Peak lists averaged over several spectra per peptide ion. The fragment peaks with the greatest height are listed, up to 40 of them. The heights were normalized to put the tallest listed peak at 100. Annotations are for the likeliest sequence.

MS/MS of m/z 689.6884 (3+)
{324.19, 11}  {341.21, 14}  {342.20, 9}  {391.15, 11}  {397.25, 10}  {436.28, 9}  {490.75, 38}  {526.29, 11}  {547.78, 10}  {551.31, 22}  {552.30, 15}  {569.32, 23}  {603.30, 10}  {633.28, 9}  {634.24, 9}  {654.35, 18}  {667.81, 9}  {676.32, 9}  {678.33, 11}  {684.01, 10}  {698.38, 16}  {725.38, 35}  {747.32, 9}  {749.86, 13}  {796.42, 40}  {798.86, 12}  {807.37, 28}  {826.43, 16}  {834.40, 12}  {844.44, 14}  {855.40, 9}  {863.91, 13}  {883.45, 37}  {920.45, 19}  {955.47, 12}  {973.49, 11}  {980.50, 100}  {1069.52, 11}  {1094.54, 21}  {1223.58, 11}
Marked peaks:
- 397.25: y_3 +HLK
- 526.29: y_4 +E
- 654.35: y_5 +Q
- 725.38: y_6 +A
- 796.42: y_7 +A
- 883.45: y_8 +S
- 980.50: y_9 +P
- 490.75: y_9²⁺
- 1094.54: y_10 +N
- 547.78: y_10²⁺
- 1223.58: y_11 +E
- 676.32: y_12²⁺ +Q
- 749.86: y_13²⁺ +F
- 807.37: y_14²⁺ +D
- 863.91: y_15²⁺ +I
- 920.45: y_16²⁺ +L
- 341.21: b_3 +QVL
- 569.32: b_5 +ID
- 844.44: b_7 +FQ
- 973.49: b_8 +E
- 667.81: y_12-NH3²⁺
- 798.86: y_14-NH3²⁺
- 855.40: y_15-NH3²⁺
- 324.19: b_3-NH3
- 436.28: b_4-H2O
- 551.31: b_5-H2O
- 698.38: b_6-H2O
- 826.43: b_7-H2O
- 955.47: b_8-H2O
- 1069.52: b_9-H2O
- 684.01: precursor-NH3³⁺
- 342.20: internal LID
- 391.15: internal DFQ
Call: QVLIDFQENPSAAQEHLK
ID confidence: 99%
Could also be: n/a
PTMs: none
Calculated mass: 2066.0433 Da
Backbone bonds with an ion: 14 of 17
Residues whose order the peaks leave open: Q1-V2, H16-K18

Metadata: Origin (species): Zea mays. Which fragmentation method? CID.